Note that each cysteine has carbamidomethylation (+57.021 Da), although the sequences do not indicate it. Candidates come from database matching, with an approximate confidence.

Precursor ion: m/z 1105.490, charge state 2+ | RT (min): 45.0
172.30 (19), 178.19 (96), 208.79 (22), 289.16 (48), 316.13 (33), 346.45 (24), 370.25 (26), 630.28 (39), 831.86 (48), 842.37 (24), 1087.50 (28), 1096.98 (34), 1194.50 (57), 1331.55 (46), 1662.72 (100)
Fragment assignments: 289.16 [y2], 630.28 [y5], 1194.50 [y10], 1331.55 [y11], 1662.72 [y14], 831.86 [y14++], 1087.50 [b10], 316.13 [b3-H2O], 1096.98 [p-NH3++]
Best match: MTTLTPAYHAENYSPEDNR
Probability correct: 90%
Runners-up: none close
Modified residues: none
Monoisotopic mass: 2208.9746 Da
Explained intensity: 67%
From protein: Glutamine-dependent NAD(+) synthetase (NADSYN1, Q6IA69)
Position in protein: 650-668
Measured neutral mass: 2208.965 Da
Order taken from the database: M1-T5, P6-Y8, E11-S14, P15-D17, N18-R19

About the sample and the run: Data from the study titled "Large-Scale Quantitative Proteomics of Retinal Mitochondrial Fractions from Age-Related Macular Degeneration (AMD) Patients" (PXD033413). Taxonomy: Homo sapiens. The sample: material: retinal pigment epithelium, organelle-enriched fraction; clinical group: early AMD (Minnesota Grading System stage 2). Protease: trypsin. Instrument: Orbitrap Fusion Lumos.